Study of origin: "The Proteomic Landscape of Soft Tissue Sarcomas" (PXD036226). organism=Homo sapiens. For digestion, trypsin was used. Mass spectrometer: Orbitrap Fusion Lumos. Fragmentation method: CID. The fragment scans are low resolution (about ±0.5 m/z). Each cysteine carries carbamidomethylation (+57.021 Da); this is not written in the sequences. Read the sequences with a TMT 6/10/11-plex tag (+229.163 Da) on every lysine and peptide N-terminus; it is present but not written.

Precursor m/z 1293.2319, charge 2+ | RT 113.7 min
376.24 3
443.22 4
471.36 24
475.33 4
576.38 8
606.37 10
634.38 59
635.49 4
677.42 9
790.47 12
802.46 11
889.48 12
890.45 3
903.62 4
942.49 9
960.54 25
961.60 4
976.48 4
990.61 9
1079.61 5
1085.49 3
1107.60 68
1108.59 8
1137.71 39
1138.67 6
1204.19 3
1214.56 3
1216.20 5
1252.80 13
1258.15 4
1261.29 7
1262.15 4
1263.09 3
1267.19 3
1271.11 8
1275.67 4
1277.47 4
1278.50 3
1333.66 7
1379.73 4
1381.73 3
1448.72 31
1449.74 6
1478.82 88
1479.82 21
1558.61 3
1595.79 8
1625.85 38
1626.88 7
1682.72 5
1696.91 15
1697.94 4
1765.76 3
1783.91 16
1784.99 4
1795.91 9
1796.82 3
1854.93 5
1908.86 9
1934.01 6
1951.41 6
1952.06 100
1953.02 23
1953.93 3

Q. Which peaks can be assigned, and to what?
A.
- y1 +K, 376.24
- y2 +V, 475.33
- y3 +T, 576.38
- y4 +T, 677.42
- y5 +L, 790.47
- y6 +I, 903.62
- y7 +S, 990.61
- y8 +F, 1137.71
- y9 +D, 1252.80
- y10 +E, 1381.73
- y11 +P, 1478.82
- y12 +F, 1625.85
- y13 +A, 1696.91
- y14 +S, 1783.91
- y15 +A, 1854.93
- y16 +P, 1952.06
- y16^2+, 976.48
- b2 +QL, 471.36
- b3 +Y, 634.38
- b5 +PA, 802.46
- b6 +S, 889.48
- b7 +A, 960.54
- b8 +F, 1107.60
- b10 +PE, 1333.66
- b11 +D, 1448.72
- b12 +F, 1595.79
- b13 +S, 1682.72
- b14 +I, 1795.91
- b15 +L, 1908.86
- y16-18, 1934.01
- b7-18, 942.49
- a2, 443.22
- a3, 606.37
- a8, 1079.61
- b3 M+1, 635.49
- b6 M+1, 890.45
- b7 M+1, 961.60
- b8 M+1, 1108.59
- y8 M+1, 1138.67
- b11 M+1, 1449.74
- y11 M+1, 1479.82
- y12 M+1, 1626.88
- y13 M+1, 1697.94
- y14 M+1, 1784.99
- b14 M+1, 1796.82
- y16 M+1, 1953.02

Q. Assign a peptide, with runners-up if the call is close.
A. {"QLYPASAFPEDFSILTTVK": 0.98}

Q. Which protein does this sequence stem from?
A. Collagen alpha-1(V) chain (COL5A1, P20908), residues 89 to 107.